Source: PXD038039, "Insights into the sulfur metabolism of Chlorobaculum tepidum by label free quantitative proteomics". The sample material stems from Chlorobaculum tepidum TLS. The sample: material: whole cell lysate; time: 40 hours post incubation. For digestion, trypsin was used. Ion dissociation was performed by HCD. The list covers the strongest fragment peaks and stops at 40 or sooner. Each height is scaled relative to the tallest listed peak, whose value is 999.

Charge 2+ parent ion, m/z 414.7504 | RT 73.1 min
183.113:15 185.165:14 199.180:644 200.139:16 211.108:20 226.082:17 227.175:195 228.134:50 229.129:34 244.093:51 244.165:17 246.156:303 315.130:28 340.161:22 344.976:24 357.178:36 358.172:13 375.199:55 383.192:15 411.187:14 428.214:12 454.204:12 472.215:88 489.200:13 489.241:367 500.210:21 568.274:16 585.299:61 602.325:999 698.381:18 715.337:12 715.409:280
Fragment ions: 199.180 is a2, 200.139 is LN-CO internal, 226.082 is NE-H2O internal, 227.175 is b2, 228.134 is LN internal, 229.129 is y2-NH3, 244.093 is NE internal, 246.156 is y2, 315.130 is NEA internal, 357.178 is LNE internal, 358.172 is y3-NH3, 375.199 is y3, 428.214 is LNEA internal, 472.215 is y4-NH3, 489.241 is y4, 585.299 is y5-NH3, 602.325 is y5, 698.381 is y6-NH3, 715.409 is y6
Assignment: LLLNEAR
Reliability: almost certain, 99%
Alternative assignments: nothing close
Molecular formula: C36H65N11O11
Calculated mass: 827.4865 Da
Share of listed intensity explained: 94%
From protein: Gamma-glutamyl phosphate reductase (proA, Q8KCE9)
Position in protein: 68-74
Taxon: Chlorobaculum tepidum
Order taken from the database: A6-R7